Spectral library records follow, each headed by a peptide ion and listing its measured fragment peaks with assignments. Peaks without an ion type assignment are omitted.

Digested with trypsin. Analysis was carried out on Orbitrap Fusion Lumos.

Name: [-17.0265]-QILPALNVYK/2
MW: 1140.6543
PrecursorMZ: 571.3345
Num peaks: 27
129.102 3 y1-H2O
130.086 2 y1-NH3
136.076 4 immonium Y
141.102 5 int. PA-CO
147.113 4 y1
169.097 7 int. PA
197.128 4 a2
214.119 1 int. NV
225.123 1 b2
228.134 2 int. LN
282.181 5 int. LPA
299.172 2 int. ALN
310.176 8 y2
327.203 2 int. LNV
338.208 1 b3
377.181 1 int. NVY
396.224 11 int. PALN
398.240 2 int. ALNV
409.245 2 y3
435.259 2 b4
495.292 14 int. PALNV
523.287 8 y4
636.371 17 y5
658.354 4 int. PALNVY
707.407 24 y6
787.438 1 y7-NH3
804.464 100 y7
How sure: 99%

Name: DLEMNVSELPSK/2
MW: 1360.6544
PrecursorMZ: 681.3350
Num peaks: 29
129.102 3 y1-H2O
147.113 7 y1
185.092 7 int. PS
186.124 4 int. NV-CO
201.124 100 a2
214.119 6 int. NV
217.082 4 int. SE
229.119 46 b2
234.145 14 y2
243.135 4 int. LE
246.091 7 int. MN
313.188 8 y3-H2O
330.167 6 a3
331.198 96 y3
345.160 5 int. MNV
357.124 10 int. EMN-H2O
358.162 26 b3
375.134 5 int. EMN
430.194 5 int. NVSE
444.283 26 y4
573.325 7 y5
660.357 40 y6
702.316 4 b6
759.424 17 y7
856.442 4 y8-NH3
873.466 27 y8
1004.509 26 y9
1115.541 4 y10-H2O
1133.552 14 y10
How sure: 99%